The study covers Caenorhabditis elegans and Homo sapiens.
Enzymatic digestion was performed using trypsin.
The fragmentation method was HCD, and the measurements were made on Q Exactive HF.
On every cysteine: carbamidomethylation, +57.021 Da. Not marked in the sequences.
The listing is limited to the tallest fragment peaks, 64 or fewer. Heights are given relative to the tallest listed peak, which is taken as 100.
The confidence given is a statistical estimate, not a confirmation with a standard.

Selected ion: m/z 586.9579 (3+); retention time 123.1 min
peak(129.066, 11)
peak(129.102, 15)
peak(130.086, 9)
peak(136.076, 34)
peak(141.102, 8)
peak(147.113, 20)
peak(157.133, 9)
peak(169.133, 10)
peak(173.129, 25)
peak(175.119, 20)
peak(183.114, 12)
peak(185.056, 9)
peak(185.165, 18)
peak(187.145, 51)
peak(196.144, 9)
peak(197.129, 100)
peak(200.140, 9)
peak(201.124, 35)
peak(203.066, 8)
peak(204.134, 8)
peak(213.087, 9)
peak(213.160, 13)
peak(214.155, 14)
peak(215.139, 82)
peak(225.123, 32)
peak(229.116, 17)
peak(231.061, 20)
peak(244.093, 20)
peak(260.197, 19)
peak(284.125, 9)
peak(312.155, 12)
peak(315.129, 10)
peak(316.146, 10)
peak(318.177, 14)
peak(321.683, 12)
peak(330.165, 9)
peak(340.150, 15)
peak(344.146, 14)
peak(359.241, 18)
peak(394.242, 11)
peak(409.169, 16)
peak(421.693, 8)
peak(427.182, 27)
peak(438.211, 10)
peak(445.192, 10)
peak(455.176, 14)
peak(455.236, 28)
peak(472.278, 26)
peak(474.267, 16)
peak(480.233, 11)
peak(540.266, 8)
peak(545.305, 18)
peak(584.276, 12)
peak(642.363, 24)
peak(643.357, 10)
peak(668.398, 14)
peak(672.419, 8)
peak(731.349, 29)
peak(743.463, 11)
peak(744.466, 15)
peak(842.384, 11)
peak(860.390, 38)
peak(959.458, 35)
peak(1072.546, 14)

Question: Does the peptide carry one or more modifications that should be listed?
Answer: The answer is no.

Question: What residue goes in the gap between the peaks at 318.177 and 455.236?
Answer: The match is histidine (H): gap 137.059, residue mass 137.059.

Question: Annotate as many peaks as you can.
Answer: 129.102 y1-H2O, 130.086 y1-NH3, 147.113 y1, 204.134 y2, 215.139 a2, 225.123 b2-H2O, 318.177 y3, 330.165 a3, 340.150 b3-H2O, 344.146 int. LDD, 421.693 y7-H2O(2+), 438.211 y4-NH3, 445.192 int. DDLT, 455.176 b4-H2O, 455.236 y4, 480.233 y8(2+), 584.276 y5, 731.349 y6, 842.384 y7-H2O, 860.390 y7, 959.458 y8, 1072.546 y9

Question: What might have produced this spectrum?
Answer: ELDDLTLVEFEHNGK [99%]

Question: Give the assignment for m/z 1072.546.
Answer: The signal at m/z 1072.546 is annotated y9: the last 9 residues (LVEFEHNGK), charge 1+.

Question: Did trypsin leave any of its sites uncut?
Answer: No missed cleavages.

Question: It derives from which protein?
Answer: rRNA biogenesis protein RRP5 (let-716, Q18038, Caenorhabditis elegans), residues 829 to 843.

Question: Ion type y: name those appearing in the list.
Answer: y1, y2, y3, y4, y5, y6, y7, y8 and y9.